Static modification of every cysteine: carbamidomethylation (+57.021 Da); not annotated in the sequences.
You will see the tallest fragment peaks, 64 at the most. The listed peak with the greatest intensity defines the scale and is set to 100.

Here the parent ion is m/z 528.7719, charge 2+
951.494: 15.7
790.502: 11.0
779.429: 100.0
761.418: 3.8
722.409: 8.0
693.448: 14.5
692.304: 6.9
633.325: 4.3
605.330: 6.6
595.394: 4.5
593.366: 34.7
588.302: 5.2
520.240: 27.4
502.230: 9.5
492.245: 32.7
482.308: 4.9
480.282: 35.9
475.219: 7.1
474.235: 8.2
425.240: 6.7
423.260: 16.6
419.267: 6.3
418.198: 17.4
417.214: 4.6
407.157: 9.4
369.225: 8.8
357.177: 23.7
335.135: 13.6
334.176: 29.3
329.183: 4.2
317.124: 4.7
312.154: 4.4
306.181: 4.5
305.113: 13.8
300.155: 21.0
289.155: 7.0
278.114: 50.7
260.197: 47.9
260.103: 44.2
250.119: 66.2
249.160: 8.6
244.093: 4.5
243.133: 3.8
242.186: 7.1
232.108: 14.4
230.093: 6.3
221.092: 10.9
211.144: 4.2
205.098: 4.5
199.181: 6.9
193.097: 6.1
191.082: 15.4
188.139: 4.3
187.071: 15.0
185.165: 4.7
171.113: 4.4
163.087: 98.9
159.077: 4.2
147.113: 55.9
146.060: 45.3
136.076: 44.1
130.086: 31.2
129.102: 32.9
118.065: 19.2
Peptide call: SW(kyn)GELGYIK [good, 90%]
PTMs: oxidation to kynurenine on W2
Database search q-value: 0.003
Labelled peaks:
mz,ion
779.43,y7
250.12,a2
147.11,y1
278.11,b2
260.20,y2
260.10,b2-H2O
136.08,Y immonium
480.28,y4
593.37,y5
129.10,y1-H2O
130.09,y1-NH3
334.18,LGY internal
357.18,GELG internal
300.16,GEL internal
423.26,y3
951.49,y8-H2O
187.07,GE internal
335.14,b3
221.09,GY internal
722.41,y6
242.19,y2-H2O
193.10,GY-CO internal
317.12,b3-H2O
171.11,LG internal
159.08,GE-CO internal
243.13,EL internal
761.42,y7-H2O

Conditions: The study's record names Spodoptera frugiperda and Trichoplusia ni. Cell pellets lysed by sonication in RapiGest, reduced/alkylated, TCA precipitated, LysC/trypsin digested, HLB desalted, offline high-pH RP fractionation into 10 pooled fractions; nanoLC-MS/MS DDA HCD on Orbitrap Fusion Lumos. Conditions of this sample: strain: Sf21; material: cells; extract: tryptic peptides, high pH reversed-phase prefractionated; method: MaxQuant Andromeda peak list, HCD FTMS. The peptides result from digestion with trypsin. Multiply charged fragments may be listed at their singly charged m/z, since the data were charge-deconvoluted.